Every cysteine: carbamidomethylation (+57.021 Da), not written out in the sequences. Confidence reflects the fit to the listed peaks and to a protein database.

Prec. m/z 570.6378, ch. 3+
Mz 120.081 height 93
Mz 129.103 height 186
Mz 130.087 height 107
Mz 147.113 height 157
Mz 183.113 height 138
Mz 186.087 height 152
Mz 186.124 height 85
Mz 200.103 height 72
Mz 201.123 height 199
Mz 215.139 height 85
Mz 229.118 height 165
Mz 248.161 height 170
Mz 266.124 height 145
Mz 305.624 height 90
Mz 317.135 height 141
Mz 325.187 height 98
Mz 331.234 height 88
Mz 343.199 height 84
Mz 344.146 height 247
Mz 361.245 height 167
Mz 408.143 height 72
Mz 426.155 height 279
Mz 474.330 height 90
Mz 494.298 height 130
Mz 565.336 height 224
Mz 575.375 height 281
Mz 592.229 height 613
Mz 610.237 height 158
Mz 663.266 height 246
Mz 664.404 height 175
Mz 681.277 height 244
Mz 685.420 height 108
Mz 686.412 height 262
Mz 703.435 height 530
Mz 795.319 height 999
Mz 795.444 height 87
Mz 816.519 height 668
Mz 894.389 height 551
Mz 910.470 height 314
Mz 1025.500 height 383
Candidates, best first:
1. HQCPSANVLQTLLTK - very high, 99%
Mods: only the fixed ones
Elemental formula: C73H124N22O23S
Error: -0.9 ppm
Cleavages seen: 12 of 14
Protein's organism: Nematostella vectensis
Stretches of unproven order: H1-Q2, P4-S5
Annotated peaks: y1 147.113 | y2 248.161 | y3 361.245 | y4 474.330 | y5 575.375 | y6 703.435 | y7 816.519 | b2 266.124 | b3 426.155 | b5 610.237 | b5^2+ 305.624 | b6 681.277 | b7 795.319 | b8 894.389 | y1-H2O 129.103 | y1-NH3 130.087 | y6-H2O 685.420 | y6-NH3 686.412 | b3-H2O 408.143 | b5-H2O 592.229 | b6-H2O 663.266 | internal AN 186.087 | internal TL 215.139 | internal LQT-H2O 325.187 | internal LQT 343.199

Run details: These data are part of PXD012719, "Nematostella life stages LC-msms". The sample was taken from Nematostella vectensis. Digestion protease: trypsin. The mass spectrometer used for acquisition was Q Exactive. Note that fragments of known charge are reported as if singly charged.